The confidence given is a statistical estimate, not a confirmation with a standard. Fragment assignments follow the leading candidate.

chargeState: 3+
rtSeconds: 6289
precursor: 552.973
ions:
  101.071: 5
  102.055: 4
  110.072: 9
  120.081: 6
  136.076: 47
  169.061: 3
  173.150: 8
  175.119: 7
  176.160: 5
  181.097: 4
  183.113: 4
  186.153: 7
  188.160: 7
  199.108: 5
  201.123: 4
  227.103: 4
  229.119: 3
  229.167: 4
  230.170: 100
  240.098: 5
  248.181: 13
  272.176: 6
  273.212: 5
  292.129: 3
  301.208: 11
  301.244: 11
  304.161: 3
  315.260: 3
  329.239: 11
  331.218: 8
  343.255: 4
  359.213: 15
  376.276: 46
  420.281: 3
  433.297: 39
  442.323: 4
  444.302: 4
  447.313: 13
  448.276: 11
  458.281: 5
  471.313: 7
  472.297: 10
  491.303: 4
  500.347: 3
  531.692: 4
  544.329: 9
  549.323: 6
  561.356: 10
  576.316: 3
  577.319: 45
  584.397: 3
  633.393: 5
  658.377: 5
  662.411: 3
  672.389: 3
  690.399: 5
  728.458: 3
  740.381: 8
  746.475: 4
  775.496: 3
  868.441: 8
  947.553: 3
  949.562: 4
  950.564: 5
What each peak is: imm Q = 101.071 | imm E = 102.055 | imm F = 120.081 | imm Y = 136.076 | int(VE-CO) = 201.123 | int(VE) = 229.119 | cleaved tag = 230.170 | a1 = 273.212 | int(YQ) = 292.129 | b1 = 301.208 | y1 = 376.276 | a2 = 420.281 | y2 = 433.297 | b2 = 448.276 | y3-NH3 = 544.329 | a3 = 549.323 | y3 = 561.356 | b3 = 577.319 | y4-H2O = 672.389 | y4 = 690.399 | b4 = 740.381 | b5 = 868.441
Best hit: (+229.16)-AFEYQVEQGK(+229.16)
P(correct): 99%
Modifications: a TMT 6/10/11-plex tag on the N-terminus and a TMT 6/10/11-plex tag on K10; Elemental formula: C70[13C]8H119N15[15N]2O22; Calculated mass: 1655.8925 Da; Intensity explained: 61%; Bonds covered: 9 of 9; Taxon: Emiliania huxleyi; Precursor neutral mass: 1655.897 Da; Order not fixed by the main ion series: none

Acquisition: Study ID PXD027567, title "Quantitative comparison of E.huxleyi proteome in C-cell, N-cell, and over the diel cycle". The sample was taken from Emiliania huxleyi. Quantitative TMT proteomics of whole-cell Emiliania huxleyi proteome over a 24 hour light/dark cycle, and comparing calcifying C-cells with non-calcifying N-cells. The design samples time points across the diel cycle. Protease used: trypsin. How were the spectra acquired? On Q Exactive HF, using HCD.